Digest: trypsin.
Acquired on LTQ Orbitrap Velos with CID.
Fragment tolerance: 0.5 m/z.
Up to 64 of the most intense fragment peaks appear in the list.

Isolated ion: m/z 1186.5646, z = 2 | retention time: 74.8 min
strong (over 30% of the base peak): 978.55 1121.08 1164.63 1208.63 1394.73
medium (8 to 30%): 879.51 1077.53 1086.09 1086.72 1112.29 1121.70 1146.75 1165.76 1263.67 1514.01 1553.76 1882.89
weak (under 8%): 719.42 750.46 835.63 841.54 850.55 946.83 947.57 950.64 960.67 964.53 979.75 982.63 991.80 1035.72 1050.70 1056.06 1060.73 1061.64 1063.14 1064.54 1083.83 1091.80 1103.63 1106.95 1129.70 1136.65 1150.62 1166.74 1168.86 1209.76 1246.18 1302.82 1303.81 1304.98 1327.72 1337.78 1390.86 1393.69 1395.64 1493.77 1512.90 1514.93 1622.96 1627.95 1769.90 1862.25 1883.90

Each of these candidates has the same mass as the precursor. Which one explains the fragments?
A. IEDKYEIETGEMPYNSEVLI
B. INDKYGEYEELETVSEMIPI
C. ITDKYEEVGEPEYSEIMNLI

Pick C, ITDKYEEVGEPEYSEIMNLI.

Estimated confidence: confident, 99%
Interpreted peaks: b10 (1164.63); y10 (1208.63); b8 (978.55); b19^2+ or y19-H2O^2+ (1121.08); y12 (1394.73); b10 13C (1165.76); b16 (1882.89); b19-H2O^2+ (1112.29); b7 (879.51); b13 (1553.76); y10 13C (1209.76); y13 (1493.77); b15 (1769.90); y8-H2O (964.53); a8 (950.64); y8 (982.63); y12 13C (1395.64); a10 (1136.65); y11 (1337.78); b16 13C (1883.90); b6 (750.46); b8-H2O (960.67)